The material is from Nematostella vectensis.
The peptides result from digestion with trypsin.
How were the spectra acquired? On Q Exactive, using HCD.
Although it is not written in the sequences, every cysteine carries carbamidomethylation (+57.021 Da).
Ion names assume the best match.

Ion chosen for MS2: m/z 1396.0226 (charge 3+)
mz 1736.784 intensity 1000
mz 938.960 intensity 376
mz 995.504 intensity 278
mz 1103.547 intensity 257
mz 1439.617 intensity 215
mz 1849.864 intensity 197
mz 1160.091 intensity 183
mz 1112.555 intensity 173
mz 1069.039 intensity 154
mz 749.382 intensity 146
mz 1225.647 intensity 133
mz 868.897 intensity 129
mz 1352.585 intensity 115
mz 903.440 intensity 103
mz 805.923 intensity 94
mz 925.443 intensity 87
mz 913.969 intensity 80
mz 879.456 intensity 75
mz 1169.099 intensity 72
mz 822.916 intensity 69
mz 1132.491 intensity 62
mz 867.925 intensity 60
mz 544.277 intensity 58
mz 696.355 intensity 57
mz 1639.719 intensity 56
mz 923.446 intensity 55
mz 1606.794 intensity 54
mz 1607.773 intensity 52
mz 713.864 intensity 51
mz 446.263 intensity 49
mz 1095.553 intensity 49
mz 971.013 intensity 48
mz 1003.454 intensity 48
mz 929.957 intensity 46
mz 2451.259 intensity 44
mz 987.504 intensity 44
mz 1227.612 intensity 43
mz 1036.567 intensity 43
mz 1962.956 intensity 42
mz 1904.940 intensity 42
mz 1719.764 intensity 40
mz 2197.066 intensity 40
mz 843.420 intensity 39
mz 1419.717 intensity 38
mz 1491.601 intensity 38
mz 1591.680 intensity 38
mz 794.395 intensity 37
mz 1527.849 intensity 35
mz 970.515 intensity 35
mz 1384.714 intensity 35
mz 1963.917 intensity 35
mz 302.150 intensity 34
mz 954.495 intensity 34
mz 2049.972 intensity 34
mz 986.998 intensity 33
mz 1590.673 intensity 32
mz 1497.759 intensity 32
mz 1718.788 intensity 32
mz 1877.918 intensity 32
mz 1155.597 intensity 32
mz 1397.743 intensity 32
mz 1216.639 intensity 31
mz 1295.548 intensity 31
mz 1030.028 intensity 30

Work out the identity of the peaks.
302.150 = internal FPG; 446.263 = y4; 544.277 = internal PGFIE; 696.355 = y6; 794.395 = b7; 843.420 = y7; 867.925 = b15²⁺; 868.897 = y15²⁺; 903.440 = b16²⁺; 923.446 = b8; 925.443 = y16²⁺; 929.957 = b17-H2O²⁺; 938.960 = b17²⁺; 986.998 = b18-NH3²⁺; 987.504 = b18-NH3²⁺ isotope; 995.504 = b18²⁺; 1003.454 = y8; 1069.039 = b19²⁺; 1103.547 = b20-H2O²⁺; 1112.555 = b20²⁺; 1132.491 = y9; 1160.091 = b21-H2O²⁺; 1169.099 = b21²⁺; 1216.639 = b22-H2O²⁺; 1225.647 = b22²⁺; 1295.548 = y10; 1352.585 = y11; 1439.617 = y12; 1606.794 = b14; 1639.719 = y14; 1718.788 = y15-H2O; 1719.764 = y15-NH3; 1736.784 = y15; 1849.864 = y16; 1962.956 = y17; 2049.972 = y18; 2197.066 = y19

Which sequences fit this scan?
TMFPGFIEPHQHAIQAAIFSILPSISGYECFSYAEVK (high, 99%)

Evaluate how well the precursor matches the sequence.
The theoretical value, m/z 1396.0199, yields a relative error of +1.9 ppm.